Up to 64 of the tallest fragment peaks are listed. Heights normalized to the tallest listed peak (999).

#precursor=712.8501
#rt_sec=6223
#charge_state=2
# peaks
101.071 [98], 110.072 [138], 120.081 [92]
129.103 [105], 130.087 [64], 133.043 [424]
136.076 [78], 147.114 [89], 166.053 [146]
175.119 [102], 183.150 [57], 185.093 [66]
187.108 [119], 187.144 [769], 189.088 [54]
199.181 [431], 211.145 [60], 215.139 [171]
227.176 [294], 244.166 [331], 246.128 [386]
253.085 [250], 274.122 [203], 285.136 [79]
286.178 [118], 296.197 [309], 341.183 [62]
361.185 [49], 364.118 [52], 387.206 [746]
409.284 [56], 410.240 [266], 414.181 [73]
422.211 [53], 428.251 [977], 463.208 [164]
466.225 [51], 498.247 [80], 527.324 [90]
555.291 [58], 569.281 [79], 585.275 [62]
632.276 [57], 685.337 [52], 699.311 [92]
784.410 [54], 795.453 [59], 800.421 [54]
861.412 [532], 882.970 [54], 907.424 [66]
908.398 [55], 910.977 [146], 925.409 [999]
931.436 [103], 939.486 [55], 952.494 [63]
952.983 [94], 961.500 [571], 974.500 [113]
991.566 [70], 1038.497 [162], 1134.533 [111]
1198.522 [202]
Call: LLC(+57.02)LPENYQM(+15.99)K, probability 0.99
Molecular formula: C62H101N15O19S2
Calculated mass: 1423.6840 Da
Cleavages seen: 7 of 10
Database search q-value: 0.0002
Specificity: one end was not made by the enzyme
Matched peaks: 147.114 is y1, 422.211 is y3, 585.275 is y4, 699.311 is y5, 925.409 is y7, 463.208 is y7²⁺, 1038.497 is y8, 1198.522 is y9, 227.176 is b2, 387.206 is b3, 129.103 is y1-H2O, 130.087 is y1-NH3, 861.412 is y7-CH4SO, 908.398 is y7-NH3, 974.500 is y8-CH4SO, 1134.533 is y9-CH4SO, 199.181 is a2, 101.071 is imm Q, 133.043 is imm C(cam), 136.076 is imm Y

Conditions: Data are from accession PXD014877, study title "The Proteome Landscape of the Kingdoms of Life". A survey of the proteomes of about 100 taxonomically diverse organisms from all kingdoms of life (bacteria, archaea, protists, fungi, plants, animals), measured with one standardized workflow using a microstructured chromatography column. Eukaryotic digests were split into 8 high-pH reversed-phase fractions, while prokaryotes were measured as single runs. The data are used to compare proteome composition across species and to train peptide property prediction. The sample: organism: Gallus gallus; fraction: high-pH fraction 7. Protease for the digest: trypsin. How were the spectra acquired? On Q Exactive, using HCD.